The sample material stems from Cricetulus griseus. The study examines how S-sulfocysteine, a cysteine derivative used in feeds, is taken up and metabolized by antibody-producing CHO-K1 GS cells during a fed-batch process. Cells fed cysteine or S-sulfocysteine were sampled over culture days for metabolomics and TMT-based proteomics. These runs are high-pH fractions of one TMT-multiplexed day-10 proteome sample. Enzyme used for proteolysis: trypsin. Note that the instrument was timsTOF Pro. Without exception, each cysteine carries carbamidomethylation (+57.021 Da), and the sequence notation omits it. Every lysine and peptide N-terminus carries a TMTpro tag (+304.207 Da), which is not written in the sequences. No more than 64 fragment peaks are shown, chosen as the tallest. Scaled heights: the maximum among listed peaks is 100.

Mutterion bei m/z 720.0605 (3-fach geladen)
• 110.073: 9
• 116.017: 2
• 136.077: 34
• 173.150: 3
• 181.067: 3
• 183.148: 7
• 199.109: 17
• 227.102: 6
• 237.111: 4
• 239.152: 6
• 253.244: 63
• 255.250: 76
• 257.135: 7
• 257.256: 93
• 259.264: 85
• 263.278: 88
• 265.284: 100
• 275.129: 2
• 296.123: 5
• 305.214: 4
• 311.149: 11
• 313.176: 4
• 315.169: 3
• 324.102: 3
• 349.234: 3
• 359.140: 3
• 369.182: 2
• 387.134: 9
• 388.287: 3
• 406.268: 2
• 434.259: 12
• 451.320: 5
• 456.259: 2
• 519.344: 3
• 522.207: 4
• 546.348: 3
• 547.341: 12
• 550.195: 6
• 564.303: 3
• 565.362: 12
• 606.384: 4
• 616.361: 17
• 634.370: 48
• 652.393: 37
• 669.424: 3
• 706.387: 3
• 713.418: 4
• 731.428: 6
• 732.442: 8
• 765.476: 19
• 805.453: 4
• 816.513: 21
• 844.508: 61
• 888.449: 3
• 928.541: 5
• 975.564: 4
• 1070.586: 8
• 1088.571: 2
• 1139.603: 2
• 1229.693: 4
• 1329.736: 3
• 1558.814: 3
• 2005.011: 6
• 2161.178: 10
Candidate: ELSPLPECYLSNK (0.99)
PTMs: only the fixed ones; Calculated monoisotopic mass: 2157.1637 Da; Error: -1.9 ppm; Explained intensity: 32%; Cleavages seen: 11 of 12; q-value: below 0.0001; Protein: Fat storage-inducing transmembrane protein 2 (Fitm2, G3I0T0); Protein's organism: Cricetulus griseus; Measured neutral mass: 2157.160 Da; Residues whose order the peaks leave open: P6-E7
Assigned peaks: 136.077 = imm. Y, 305.214 = tag ion, 387.134 = PEC internal, 434.259 = b1, 451.320 = y1, 456.259 = y5-NH3^2, 519.344 = a2, 547.341 = b2, 550.195 = PECY internal, 565.362 = y2, 606.384 = a3, 616.361 = b3-H2O, 634.370 = b3, 652.393 = y3, 713.418 = b4-H2O, 731.428 = b4, 765.476 = y4, 816.513 = a5, 844.508 = b5, 928.541 = y5, 1088.571 = y6